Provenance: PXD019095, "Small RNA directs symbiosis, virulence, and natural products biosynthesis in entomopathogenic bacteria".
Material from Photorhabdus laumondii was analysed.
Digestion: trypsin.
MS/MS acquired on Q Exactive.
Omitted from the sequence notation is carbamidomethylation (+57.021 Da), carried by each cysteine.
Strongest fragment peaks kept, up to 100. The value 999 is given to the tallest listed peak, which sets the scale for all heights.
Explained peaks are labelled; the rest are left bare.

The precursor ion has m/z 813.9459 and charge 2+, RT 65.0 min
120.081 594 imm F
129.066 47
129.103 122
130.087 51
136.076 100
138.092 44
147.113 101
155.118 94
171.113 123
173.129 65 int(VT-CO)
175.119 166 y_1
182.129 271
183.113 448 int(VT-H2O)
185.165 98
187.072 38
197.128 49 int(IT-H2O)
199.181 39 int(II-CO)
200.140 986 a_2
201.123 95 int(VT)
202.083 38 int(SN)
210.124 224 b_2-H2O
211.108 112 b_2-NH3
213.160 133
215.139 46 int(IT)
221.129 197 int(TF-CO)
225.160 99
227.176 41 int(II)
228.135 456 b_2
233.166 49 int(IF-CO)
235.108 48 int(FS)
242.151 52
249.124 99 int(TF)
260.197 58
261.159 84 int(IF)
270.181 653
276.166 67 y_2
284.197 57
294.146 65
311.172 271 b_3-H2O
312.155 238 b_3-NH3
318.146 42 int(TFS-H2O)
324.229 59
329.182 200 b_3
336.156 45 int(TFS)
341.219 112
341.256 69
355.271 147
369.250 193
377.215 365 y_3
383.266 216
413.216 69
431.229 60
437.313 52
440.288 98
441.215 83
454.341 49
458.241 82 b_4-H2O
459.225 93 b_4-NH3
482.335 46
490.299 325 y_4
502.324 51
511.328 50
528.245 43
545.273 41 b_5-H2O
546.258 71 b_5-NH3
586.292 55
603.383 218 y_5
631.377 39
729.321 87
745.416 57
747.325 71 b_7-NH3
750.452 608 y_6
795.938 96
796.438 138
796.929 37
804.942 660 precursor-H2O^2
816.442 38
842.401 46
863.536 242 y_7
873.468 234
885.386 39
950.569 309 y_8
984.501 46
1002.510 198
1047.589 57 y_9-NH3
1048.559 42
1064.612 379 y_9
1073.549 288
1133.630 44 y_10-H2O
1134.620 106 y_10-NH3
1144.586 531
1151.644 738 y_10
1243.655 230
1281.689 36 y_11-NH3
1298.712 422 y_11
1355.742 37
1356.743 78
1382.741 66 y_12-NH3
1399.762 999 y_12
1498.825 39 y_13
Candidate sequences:
* QVTFSNSIFIITTR 0.99
PTMs: none | Molecular formula: C74H119N19O22 | Precursor error: -0.3 ppm | Matched intensity: 64% | Bond coverage: 13 of 13 | Species: Photorhabdus laumondii | Measured neutral mass: 1625.877 Da | Stretches of unproven order: none